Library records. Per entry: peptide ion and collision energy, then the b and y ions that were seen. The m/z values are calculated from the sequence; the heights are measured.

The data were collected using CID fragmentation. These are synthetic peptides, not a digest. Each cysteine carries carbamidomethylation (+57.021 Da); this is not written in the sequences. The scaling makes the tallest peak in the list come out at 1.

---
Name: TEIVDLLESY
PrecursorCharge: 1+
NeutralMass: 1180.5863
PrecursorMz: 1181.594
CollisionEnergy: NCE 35
mz: [443.250,511.240,558.277,624.324,671.361,739.351,784.445,838.419,913.488,951.503,1000.520]
RelativeIntensity: [0.02,0.02,0.09,0.04,0.25,0.07,0.43,0.04,0.71,0.03,1.00]
ion: ["b4","y4","b5","y5","b6","y6","b7","y7","b8","y8","b9"]

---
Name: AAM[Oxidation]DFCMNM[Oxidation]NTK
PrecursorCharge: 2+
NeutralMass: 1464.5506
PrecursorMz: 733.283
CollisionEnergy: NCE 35
mz: [248.160,290.117,362.203,405.144,457.680,509.239,531.214,552.212,588.728,623.282,662.245,697.764,712.243,754.322,843.283,914.353,957.326,1061.421,1104.362,1176.448,1218.405,1319.452]
RelativeIntensity: [0.04,0.04,0.10,0.14,0.03,0.15,0.05,0.31,0.03,0.47,0.87,0.26,0.34,0.32,0.21,1.00,0.08,0.30,0.11,0.33,0.11,0.16]
ion: ["y2","b3","y3","b4","y7²⁺","y4","y8²⁺","b5","y9²⁺","y5","y10²⁺","y11²⁺","b6","y6","b7","y7","b8","y8","b9","y9","b10","b11"]

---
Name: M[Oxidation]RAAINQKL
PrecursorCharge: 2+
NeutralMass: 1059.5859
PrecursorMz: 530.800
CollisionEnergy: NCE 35
mz: [260.197,304.144,337.176,375.181,388.255,401.205,446.218,457.283,465.253,502.298,559.302,615.382,673.345,757.457,801.404]
RelativeIntensity: [0.23,0.07,0.27,0.07,0.03,0.17,0.20,0.43,0.30,0.10,0.60,0.07,0.40,0.03,1.00]
ion: ["y2","b2","b6²⁺","b3","y3","b7²⁺","b4","y8²⁺","b8²⁺","y4","b5","y5","b6","y7","b7"]